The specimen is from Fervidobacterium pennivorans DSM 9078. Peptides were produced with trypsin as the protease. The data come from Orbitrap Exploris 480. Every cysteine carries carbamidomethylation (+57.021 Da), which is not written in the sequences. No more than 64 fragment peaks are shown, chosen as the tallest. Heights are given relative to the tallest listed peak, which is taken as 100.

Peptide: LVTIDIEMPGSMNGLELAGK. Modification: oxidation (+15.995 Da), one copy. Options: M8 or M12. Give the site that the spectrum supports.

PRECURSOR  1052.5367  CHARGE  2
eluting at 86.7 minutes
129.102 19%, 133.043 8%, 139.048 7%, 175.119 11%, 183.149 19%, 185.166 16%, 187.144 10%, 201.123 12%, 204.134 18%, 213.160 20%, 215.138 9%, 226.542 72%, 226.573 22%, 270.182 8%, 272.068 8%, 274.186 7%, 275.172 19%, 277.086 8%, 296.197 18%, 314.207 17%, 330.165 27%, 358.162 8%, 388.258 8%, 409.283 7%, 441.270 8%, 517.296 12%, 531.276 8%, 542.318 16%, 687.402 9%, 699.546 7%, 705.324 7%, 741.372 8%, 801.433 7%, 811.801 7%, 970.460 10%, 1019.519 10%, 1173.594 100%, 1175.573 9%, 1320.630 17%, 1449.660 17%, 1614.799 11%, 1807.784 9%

The evidence from y10 at 1019.519 and y12 at 1173.594 fits M8 and not M12. The peptide is LVTIDIEM[Oxidation]PGSMNGLELAGK, with the modification on M8.

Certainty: very strong
Annotation:
129.102  y1-H2O
185.166  a2
187.144  TI-CO internal
201.123  VT internal
204.134  y2
213.160  b2
215.138  TI internal
275.172  y3
277.086  EM[Oxidation] internal
296.197  b3-H2O
314.207  b3
330.165  TID internal
358.162  DIE internal
388.258  y4
409.283  b4-H2O
517.296  y5
542.318  b5
687.402  y7
1019.519  y10
1173.594  y12
1320.630  y13
1449.660  y14